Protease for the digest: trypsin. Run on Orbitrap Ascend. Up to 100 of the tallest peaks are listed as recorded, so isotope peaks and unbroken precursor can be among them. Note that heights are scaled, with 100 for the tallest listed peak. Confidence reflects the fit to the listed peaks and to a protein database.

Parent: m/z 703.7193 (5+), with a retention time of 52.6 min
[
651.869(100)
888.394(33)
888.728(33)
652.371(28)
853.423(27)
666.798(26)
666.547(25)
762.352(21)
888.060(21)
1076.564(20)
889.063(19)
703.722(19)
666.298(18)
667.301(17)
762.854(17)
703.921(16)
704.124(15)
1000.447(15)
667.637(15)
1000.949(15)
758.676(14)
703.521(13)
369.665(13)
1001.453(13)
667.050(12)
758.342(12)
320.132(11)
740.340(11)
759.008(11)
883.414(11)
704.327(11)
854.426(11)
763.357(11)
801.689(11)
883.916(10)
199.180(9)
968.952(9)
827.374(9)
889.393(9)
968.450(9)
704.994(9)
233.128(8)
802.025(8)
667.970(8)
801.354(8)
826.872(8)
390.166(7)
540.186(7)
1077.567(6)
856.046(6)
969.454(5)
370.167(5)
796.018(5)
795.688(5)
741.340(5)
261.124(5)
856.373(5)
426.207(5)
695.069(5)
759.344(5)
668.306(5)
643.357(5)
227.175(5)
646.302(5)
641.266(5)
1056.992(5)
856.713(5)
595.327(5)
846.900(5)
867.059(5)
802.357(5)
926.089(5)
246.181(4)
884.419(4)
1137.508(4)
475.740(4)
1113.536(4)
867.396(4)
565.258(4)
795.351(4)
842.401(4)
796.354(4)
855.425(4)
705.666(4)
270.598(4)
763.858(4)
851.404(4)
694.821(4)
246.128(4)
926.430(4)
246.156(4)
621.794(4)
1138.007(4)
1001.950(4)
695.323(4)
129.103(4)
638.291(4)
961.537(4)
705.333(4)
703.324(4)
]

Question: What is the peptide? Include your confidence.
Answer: MTDGHVVLPYEC(+57.02)ISM(+15.99)IEPHREAYEEHEAR
Match confidence: very strong

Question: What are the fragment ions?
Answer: 888.39 y21+++ isotope | 888.73 y21+++ 2nd isotope | 853.42 b8+ | 762.35 y12++ | 888.06 y21+++ | 889.06 y21+++ 3rd isotope | 703.72 p^5 | 762.85 y12++ isotope | 703.92 p^5 isotope | 704.12 p^5 2nd isotope | 1000.45 y16++ | 1000.95 y16++ isotope | 1001.45 y16++ 2nd isotope | 758.34 b13++ | 320.13 a3+ | 740.34 b7+ | 883.41 y14++ | 704.33 p^5 3rd isotope | 854.43 b8+ isotope | 763.36 y12++ 2nd isotope | 801.69 y19+++ isotope | 883.92 y14++ isotope | 968.95 y16-CH4SO++ isotope | 827.37 y13++ isotope | 968.45 y16-CH4SO++ | 802.03 y19+++ 2nd isotope | 801.35 y19+++ | 826.87 y13++ | 390.17 int PYE | 969.45 y16-CH4SO++ 2nd isotope | 741.34 b7+ isotope | 641.27 b6+ | 1056.99 y17++ | 802.36 y19+++ 3rd isotope | 884.42 y14++ 2nd isotope | 475.74 b9++ | 1113.54 b10+ | 855.43 b8+ 2nd isotope | 763.86 y12++ 3rd isotope | 246.16 y2+ | 621.79 b11++ | 1001.95 y16++ 3rd isotope | 638.29 y15+++

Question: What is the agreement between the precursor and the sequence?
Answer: m/z (calc) = 703.7223; error = -4.3 ppm.

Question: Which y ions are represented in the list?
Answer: y2, y12, y13, y14, y15, y16, y17, y19 and y21.

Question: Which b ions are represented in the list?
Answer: b6, b7, b8, b9, b10, b11 and b13.

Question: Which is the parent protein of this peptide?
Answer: Chromosome condensation protein dpy-27 (dpy-27, P48996), residues 1083 to 1111.